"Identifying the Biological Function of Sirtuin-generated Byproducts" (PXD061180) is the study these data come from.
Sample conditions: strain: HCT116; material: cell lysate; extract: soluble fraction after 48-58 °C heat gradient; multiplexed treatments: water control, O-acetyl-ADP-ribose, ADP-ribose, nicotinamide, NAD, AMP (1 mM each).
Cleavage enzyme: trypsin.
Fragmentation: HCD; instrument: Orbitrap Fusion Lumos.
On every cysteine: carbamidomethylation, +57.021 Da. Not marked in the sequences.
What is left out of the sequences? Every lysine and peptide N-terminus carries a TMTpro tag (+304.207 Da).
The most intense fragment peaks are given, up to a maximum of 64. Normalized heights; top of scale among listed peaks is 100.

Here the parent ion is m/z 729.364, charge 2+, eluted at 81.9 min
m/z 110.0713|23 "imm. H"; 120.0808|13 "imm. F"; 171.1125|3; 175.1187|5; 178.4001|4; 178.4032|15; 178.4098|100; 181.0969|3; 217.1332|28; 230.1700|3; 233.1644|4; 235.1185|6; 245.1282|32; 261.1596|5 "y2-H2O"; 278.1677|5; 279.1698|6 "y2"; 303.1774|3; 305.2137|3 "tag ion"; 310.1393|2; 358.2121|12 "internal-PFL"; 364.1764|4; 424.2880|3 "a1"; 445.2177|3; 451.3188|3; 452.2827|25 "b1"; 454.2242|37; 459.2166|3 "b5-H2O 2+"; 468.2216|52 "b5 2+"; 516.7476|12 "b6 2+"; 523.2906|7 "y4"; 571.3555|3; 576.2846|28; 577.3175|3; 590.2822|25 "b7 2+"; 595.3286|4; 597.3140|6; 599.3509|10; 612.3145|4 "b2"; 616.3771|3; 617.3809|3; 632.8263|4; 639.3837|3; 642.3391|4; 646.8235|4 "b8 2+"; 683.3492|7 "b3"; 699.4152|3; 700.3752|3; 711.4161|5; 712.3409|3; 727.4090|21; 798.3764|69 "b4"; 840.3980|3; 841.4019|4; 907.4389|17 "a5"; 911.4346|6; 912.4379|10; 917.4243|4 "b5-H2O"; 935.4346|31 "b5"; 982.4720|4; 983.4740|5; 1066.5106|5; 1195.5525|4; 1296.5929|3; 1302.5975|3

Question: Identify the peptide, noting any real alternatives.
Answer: FCADHPFLF
Confidence: 99%

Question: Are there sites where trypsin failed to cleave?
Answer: There are none.